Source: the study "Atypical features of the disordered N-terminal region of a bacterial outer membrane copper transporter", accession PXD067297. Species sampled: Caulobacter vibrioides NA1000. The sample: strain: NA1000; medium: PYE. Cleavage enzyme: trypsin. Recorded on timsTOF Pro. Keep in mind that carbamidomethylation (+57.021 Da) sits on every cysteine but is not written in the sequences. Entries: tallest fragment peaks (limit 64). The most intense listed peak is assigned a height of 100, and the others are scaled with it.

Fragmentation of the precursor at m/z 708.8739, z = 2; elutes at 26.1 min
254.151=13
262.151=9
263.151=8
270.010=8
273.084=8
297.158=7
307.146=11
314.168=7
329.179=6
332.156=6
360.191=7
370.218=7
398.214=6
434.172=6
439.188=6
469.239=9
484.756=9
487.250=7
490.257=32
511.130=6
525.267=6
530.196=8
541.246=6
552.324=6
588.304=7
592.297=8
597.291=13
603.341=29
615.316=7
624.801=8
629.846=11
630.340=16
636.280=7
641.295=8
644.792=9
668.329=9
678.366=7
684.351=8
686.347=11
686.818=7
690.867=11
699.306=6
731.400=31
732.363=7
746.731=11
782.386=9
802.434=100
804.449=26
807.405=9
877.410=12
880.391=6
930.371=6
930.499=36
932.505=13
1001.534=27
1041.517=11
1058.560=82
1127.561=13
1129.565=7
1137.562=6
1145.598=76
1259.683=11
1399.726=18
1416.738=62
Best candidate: ASLSGAQAQLEVSR - 0.99
Modified residues: none
Formula: C58H101N19O22
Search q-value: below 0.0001
Source protein: Type I secretion outer membrane protein rsaFb (rsaFb, A0A0H3C7S5)
Residues whose order the peaks leave open: A1-S2, E11-V12, S13-R14
Interpreted peaks: {"y2": 262.151, "y4": 490.257, "y5": 603.341, "y6": 731.400, "y7": 802.434, "y8": 930.499, "y9": 1001.534, "y10": 1058.560, "y11": 1145.598, "y12²⁺": 629.846, "b6": 487.250, "b7": 615.316, "b8": 686.347, "y10-NH3": 1041.517, "y11-H2O": 1127.561, "b3-H2O": 254.151, "b6-H2O": 469.239, "b7-H2O": 597.291, "b8-H2O": 668.329, "precursor": 1416.738, "internal LSGA": 329.179}